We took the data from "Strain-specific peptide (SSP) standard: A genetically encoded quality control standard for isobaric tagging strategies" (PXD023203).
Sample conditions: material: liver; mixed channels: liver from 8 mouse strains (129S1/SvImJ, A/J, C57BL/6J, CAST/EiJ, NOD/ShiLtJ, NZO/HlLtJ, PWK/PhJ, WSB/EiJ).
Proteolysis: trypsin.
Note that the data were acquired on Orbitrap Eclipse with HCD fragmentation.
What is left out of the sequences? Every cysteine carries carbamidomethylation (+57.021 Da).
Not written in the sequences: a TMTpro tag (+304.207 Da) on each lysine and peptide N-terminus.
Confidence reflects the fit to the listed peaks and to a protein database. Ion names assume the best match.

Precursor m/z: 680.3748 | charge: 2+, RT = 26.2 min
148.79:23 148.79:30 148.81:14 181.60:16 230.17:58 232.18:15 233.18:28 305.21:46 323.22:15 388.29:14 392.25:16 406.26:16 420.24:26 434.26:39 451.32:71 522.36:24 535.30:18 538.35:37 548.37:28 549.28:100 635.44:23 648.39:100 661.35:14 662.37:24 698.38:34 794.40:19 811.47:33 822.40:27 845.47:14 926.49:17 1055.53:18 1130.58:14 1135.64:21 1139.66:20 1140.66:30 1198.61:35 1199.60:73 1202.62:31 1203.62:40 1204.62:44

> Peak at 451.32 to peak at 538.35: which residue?
The residue mass of serine (S) is 87.03, which matches the gap of 87.03.

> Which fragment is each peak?
tag ion at 305.21, a1+ at 406.26, b1+ at 434.26, y1+ at 451.32, y2+ at 538.35, b2+ at 549.28, a5+ at 794.40, y5+ at 811.47, b5+ at 822.40, y6+ at 926.49

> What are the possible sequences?
EDAMASK - fairly confident

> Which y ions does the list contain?
y1, y2, y5 and y6.

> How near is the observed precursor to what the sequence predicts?
By calculation the m/z is 680.3753, which means an error of -0.8 ppm.